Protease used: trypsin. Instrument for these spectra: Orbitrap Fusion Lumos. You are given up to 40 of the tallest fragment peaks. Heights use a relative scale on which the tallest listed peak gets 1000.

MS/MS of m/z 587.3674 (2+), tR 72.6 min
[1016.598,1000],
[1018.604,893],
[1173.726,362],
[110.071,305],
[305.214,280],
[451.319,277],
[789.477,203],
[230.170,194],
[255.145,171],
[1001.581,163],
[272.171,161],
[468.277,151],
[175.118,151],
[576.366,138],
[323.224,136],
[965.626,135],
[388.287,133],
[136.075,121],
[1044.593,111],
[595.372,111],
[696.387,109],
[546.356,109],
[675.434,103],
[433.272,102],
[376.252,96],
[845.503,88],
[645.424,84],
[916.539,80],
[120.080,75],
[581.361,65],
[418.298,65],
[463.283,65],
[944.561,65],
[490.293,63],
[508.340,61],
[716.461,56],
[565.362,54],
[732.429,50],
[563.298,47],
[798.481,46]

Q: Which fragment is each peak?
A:
175.12  y1
255.15  y2-NH3
272.17  y2
305.21  intact tag
376.25  b1
463.28  b2
576.37  b3
675.43  b4
789.48  b5
798.48  y7
1173.73  prec

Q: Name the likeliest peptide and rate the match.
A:
1) [TMTpro]-ASLVNIPR 99%
Probable second peptide in the scan: [TMTpro]-QLVAEAIHSGK[TMTpro], 3+, precursor 587.69. Ions: y1 451.32, y2 508.34, b2 546.36, y3 595.37, b3 645.42, b4 716.46, y4 732.43, b5 845.50, b6 916.54